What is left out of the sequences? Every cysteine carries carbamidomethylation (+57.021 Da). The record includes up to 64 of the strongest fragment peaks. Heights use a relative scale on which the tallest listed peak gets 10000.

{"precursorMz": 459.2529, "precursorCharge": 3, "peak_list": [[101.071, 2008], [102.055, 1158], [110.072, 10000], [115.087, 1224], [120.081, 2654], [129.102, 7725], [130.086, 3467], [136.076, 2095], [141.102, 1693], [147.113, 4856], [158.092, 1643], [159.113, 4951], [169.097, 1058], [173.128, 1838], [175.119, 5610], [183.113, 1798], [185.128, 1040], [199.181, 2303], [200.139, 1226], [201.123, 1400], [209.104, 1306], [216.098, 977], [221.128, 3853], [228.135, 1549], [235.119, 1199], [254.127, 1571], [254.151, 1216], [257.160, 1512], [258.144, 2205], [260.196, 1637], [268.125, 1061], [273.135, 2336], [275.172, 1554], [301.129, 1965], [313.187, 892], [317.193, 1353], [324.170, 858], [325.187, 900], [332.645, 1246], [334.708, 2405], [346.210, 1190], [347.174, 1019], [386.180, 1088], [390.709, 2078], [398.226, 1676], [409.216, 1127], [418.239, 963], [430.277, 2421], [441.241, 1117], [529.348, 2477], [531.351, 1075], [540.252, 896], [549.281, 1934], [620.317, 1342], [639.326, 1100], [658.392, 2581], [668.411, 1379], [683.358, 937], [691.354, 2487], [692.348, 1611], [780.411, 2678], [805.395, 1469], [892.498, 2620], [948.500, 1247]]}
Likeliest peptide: VTNLPAPNSGHIR
Posterior probability: 0.85
Other possibilities: something unlisted [0.15]
PTMs: none
Theoretical neutral mass: 1374.7368 Da
Error: +0.1 ppm
Share of listed intensity explained: 23%
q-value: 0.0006
Protein match: Enoyl-CoA hydratase (NCU09058, Q7S1U1)
Protein positions: 38-50
Measured neutral mass: 1374.737 Da
Fragment ions: 175.119: y1 | 683.358: y6 | 780.411: y7 | 390.709: y7(2+) | 948.500: y9 | 201.123: b2 | 158.092: y1-NH3 | 183.113: b2-H2O | 173.128: a2 | 325.187: internal-NLP | 110.072: immonium H

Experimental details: Sample: Neurospora crassa. Conditions of this sample: strain: FGSC 2489; genotype: wild type; medium: Vogel's salts, pre-grown on 2% sucrose; treatment: glucomannodextrins; dose: 2 mM; time: 2 minute. Proteolysis: trypsin. MS instrument: Q Exactive.